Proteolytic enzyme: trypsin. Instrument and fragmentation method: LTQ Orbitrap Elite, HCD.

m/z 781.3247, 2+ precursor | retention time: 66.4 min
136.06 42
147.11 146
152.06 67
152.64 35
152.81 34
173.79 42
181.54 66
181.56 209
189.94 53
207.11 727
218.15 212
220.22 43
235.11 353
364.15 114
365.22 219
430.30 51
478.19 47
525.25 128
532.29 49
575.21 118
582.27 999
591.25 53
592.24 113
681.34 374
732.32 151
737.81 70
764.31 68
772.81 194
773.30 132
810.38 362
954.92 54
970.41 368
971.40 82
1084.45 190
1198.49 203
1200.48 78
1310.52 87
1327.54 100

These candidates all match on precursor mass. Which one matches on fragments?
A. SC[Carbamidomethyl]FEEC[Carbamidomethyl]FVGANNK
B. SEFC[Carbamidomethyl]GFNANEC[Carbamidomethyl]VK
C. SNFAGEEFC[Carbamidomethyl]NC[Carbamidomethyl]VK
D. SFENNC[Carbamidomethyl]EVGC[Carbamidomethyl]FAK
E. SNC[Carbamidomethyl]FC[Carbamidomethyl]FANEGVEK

(D)

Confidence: almost certain
Peak identities:
- 147.11: y1
- 207.11: a2
- 218.15: y2
- 235.11: b2
- 364.15: b3
- 365.22: y3
- 478.19: b4
- 525.25: y4
- 575.21: b5-NH3
- 582.27: y5
- 592.24: b5
- 681.34: y6
- 737.81: y12^2+
- 772.81: prec-NH3^2+
- 810.38: y7
- 970.41: y8
- 1084.45: y9
- 1198.49: y10
- 1310.52: y11-NH3
- 1327.54: y11